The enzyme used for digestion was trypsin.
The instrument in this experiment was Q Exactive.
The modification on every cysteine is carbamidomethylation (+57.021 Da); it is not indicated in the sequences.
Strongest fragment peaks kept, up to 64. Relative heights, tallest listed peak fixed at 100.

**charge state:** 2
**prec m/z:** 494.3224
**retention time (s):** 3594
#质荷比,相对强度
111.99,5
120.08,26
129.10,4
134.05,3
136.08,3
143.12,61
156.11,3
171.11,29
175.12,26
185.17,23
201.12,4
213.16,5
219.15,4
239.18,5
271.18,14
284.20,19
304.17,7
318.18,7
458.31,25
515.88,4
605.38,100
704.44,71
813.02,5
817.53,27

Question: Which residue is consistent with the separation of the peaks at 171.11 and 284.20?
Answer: The match is leucine or isoleucine (L/I): gap 113.09, residue mass 113.08.

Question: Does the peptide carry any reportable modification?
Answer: Modifications to report: none.

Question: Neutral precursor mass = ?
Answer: First m/z − 1.00728, then × 2: 986.630 Da.

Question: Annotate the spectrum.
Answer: 175.12 y1 +R | 458.31 y4 +GII | 605.38 y5 +F | 704.44 y6 +V | 817.53 y7 +I | 171.11 b2 +GI | 284.20 b3 +I | 271.18 y2-NH3 | 143.12 a2 | 185.17 internal IV-CO | 213.16 internal IV | 304.17 internal VFG | 318.18 internal FGI | 120.08 immonium F

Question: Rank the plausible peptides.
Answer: GIIVFGIIR
Posterior probability: 99%

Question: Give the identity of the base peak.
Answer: The m/z 605.38 peak is y5, meaning the last 5 residues (FGIIR), charge 1+.

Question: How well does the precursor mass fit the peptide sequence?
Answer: Referenced to the computed m/z of 494.3211, the error is +2.6 ppm.